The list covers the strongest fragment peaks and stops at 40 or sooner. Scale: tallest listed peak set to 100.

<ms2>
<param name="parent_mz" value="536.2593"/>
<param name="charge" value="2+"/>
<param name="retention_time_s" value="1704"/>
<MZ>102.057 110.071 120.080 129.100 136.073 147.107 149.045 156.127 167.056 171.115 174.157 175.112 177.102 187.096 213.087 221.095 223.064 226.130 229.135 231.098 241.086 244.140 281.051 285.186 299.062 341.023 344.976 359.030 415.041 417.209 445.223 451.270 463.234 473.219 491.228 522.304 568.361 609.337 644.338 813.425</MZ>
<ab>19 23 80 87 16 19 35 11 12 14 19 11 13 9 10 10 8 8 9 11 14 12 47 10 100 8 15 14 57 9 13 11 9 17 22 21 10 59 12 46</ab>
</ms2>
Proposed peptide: EEGFSALYR
Probability: 99%
Lower-ranked matches: none found
Precursor mass error: +0.7 ppm
Intensity explained: 30%
Fragment ions:
451.270,y3
522.304,y4
609.337,y5
813.425,y7
241.086,b2-H2O
102.057,a1
231.098,a2
120.080,imm(F)
136.073,imm(Y)

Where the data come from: Protein digestion was performed with trypsin.